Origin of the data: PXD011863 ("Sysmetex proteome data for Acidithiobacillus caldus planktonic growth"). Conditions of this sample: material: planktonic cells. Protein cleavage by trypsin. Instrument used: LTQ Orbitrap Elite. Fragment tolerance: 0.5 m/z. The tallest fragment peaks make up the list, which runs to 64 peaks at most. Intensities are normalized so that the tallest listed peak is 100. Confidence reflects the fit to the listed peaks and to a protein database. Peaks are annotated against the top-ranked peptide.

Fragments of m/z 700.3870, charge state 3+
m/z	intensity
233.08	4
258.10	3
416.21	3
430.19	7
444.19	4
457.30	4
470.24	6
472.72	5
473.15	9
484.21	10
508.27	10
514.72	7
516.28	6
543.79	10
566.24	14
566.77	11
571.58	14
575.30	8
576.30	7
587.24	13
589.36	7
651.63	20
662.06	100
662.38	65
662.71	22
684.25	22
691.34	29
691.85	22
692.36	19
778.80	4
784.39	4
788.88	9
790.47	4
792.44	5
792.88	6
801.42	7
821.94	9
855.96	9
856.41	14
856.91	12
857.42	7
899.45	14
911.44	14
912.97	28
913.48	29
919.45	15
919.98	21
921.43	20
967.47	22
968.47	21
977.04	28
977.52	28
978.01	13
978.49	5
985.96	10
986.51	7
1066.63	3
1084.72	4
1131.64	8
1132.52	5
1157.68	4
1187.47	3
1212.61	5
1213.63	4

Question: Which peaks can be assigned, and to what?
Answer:
* 662.06 = y18+++
* 691.34 = b6+
* 913.48 = b17++
* 977.52 = b18++
* 571.58 = b16+++
* 856.41 = b16++
* 543.79 = b11++
* 508.27 = b10++
* 821.94 = y15++
* 473.15 = b9++
* 801.42 = y6+
* 516.28 = y4+
* 792.44 = b15++
* 1212.61 = y11+
* 444.19 = b8++
* 1084.72 = y9+
* 1213.63 = y11+ isotope
* 784.39 = y6-NH3+
* 457.30 = b4+
* 1066.63 = y9-H2O+
* 258.10 = y2-NH3+

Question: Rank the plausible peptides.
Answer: DQGRPHPVGAAVLREQIQK (high, 99%)